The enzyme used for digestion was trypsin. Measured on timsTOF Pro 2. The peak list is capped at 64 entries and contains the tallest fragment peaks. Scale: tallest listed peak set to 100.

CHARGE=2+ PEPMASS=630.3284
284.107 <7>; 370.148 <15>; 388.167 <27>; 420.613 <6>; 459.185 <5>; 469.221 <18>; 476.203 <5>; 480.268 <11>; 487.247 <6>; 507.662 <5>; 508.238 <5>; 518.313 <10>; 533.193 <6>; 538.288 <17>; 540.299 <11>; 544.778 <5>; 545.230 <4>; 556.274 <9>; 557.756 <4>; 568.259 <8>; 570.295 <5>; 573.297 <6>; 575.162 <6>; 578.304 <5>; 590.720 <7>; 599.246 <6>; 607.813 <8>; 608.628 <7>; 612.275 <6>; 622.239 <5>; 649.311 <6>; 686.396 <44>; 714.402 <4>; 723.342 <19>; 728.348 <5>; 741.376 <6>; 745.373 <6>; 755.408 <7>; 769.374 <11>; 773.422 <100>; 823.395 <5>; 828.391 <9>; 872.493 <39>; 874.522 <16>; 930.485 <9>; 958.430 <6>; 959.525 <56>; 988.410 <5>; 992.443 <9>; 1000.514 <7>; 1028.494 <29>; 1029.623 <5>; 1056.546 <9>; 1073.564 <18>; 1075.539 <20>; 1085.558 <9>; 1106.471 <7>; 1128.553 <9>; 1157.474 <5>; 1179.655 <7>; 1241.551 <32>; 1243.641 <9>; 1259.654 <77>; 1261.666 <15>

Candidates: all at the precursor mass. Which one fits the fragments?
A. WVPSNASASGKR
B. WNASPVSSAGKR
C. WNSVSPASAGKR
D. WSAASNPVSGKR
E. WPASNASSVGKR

Selected: C, WNSVSPASAGKR. Ion types: b and y; matched: 3 for A, 5 for B, 9 for C, 2 for D and 2 for E.

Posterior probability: 0.99
Interpreted peaks: y8 (773.422), precursor (1259.654), y10 (959.525), y7 (686.396), y9 (872.493), b3 (388.167), b4-H2O (469.221), y11 (1073.564), b3-H2O (370.148), y10²⁺ (480.268), y5 (518.313), b11 (1085.558), y11-NH3 (1056.546), b2-NH3 (284.107), y8-H2O (755.408)